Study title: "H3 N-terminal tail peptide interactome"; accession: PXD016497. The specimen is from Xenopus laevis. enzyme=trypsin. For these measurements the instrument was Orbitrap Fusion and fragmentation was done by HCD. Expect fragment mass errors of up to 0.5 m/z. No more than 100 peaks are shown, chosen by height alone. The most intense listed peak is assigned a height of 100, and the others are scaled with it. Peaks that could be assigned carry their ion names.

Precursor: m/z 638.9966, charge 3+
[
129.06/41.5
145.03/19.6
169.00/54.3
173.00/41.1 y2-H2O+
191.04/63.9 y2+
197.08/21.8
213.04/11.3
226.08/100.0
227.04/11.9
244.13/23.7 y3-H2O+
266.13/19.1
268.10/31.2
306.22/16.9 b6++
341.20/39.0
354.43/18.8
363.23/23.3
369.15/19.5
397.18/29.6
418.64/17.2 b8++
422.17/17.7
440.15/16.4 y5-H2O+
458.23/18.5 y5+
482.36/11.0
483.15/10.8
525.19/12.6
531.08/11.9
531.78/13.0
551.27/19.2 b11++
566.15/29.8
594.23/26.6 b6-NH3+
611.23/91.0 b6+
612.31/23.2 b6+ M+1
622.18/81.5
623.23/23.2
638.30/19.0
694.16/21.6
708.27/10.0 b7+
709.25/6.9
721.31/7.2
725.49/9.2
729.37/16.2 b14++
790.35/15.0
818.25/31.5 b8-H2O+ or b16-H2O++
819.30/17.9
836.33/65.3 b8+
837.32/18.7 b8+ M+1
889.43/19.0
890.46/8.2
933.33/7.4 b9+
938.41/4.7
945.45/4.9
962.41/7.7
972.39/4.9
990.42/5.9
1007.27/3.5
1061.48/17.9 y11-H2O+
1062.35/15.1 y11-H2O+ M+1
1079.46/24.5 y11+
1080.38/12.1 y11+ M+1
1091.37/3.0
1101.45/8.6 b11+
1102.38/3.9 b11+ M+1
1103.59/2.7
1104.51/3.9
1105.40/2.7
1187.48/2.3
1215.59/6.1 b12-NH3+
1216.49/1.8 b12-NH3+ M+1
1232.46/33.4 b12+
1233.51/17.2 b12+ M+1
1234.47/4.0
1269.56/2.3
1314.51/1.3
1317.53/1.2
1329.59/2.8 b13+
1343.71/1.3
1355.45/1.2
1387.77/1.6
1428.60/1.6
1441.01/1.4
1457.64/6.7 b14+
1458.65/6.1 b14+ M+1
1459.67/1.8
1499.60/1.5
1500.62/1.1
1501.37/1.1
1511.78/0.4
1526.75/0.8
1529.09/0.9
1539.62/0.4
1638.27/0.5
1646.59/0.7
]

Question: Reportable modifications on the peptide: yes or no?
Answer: Nope.

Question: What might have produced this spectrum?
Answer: AAKPDQPQPPAMPQPVATA (99%)